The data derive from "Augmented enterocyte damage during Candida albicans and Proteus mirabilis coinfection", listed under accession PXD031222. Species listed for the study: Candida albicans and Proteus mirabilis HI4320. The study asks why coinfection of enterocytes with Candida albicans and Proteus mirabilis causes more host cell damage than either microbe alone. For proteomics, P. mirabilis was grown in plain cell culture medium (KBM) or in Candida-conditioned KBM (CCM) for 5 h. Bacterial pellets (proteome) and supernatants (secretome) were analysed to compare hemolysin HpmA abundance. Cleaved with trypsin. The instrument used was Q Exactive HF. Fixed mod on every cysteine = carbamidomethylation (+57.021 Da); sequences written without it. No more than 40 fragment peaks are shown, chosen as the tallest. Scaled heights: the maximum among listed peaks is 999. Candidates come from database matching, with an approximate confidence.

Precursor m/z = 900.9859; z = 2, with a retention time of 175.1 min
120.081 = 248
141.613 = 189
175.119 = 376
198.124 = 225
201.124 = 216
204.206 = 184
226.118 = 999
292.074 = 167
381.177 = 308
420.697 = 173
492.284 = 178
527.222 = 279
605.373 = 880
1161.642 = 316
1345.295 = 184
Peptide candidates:
1. PQWDINTLLDIGFIR | highly likely
Modified residues: none | Calculated mass: 1799.9570 Da | Share of listed intensity explained: 71% | Source protein: Probable methyltransferase (PMI2948, B4EZQ0) | Protein positions: 210-224 | Stretches of unproven order: P1-Q2, W3-D4, N6-D10, G12-I14
What each peak is: 120.081 is imm F; 175.119 is y1; 198.124 is a2; 226.118 is b2; 492.284 is y4; 527.222 is b4; 605.373 is y5; 1161.642 is y10